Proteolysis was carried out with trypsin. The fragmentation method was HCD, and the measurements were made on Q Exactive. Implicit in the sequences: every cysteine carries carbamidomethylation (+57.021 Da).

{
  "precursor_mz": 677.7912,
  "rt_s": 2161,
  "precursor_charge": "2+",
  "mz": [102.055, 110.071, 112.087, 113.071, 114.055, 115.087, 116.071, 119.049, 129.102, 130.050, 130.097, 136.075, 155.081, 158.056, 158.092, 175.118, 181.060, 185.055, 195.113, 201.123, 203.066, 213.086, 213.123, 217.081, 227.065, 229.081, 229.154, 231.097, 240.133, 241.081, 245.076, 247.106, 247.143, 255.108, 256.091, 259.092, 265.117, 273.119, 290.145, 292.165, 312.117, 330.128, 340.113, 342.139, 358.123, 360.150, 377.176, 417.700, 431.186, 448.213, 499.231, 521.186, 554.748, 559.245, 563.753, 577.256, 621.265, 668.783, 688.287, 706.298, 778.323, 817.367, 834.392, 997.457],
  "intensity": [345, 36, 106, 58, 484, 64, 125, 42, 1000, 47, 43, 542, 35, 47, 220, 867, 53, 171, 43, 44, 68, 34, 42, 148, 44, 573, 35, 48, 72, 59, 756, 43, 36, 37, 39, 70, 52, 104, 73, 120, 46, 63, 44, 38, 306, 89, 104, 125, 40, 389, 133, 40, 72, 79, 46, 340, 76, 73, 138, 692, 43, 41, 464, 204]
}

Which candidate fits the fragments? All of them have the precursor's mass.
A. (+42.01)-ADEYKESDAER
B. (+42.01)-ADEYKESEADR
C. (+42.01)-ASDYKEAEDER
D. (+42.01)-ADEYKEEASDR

Result: D, (+42.01)-ADEYKEEASDR. b and y ions with a match: 14 for A, 15 for B, 3 for C and 17 for D.

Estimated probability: 99%
Peak assignments: [(102.055, "imm(E)"), (112.087, "imm(R-NH3)"), (114.055, "b1"), (136.075, "imm(Y)"), (158.092, "y1-NH3"), (175.118, "y1"), (185.055, "int SD-H2O"), (203.066, "int SD"), (217.081, "int DE-CO"), (227.065, "int DE-H2O"), (229.081, "b2"), (231.097, "int EE-CO"), (241.081, "int EE-H2O"), (245.076, "int DE"), (259.092, "int EE"), (273.119, "y2-NH3"), (290.145, "y2"), (292.165, "int YK"), (330.128, "a3"), (340.113, "b3-H2O"), (358.123, "b3"), (360.150, "y3-NH3"), (377.176, "y3"), (417.700, "y7 2+"), (431.186, "y4-NH3"), (448.213, "y4"), (499.231, "y8 2+"), (521.186, "b4"), (554.748, "y9-H2O 2+"), (559.245, "y5-H2O"), (563.753, "y9 2+"), (577.256, "y5"), (621.265, "y10 2+"), (668.783, "prec-H2O 2+"), (688.287, "y6-H2O"), (706.298, "y6"), (778.323, "b6"), (817.367, "y7-NH3"), (834.392, "y7"), (997.457, "y8")]